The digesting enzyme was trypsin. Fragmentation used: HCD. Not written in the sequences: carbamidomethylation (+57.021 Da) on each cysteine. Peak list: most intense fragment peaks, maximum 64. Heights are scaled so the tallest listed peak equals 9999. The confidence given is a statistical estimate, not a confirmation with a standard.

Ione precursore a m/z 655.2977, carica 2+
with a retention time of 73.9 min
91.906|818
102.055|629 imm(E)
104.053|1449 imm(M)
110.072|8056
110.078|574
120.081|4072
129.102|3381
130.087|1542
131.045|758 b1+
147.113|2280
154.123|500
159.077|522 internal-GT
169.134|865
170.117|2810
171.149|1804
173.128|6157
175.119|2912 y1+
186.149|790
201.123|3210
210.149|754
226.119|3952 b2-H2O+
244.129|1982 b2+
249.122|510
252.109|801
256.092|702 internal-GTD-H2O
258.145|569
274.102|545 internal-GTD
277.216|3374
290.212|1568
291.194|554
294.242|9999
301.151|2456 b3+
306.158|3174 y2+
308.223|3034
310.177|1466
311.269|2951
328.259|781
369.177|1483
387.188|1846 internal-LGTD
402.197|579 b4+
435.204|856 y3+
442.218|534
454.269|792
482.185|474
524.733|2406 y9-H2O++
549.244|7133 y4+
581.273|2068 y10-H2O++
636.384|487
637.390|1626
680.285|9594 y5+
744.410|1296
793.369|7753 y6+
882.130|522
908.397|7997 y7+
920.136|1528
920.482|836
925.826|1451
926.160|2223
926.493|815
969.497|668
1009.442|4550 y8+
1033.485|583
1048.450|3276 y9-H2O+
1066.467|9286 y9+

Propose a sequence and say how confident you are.
(+43.01)-SLGTDLMNEMR
Certainty: almost certain, 99%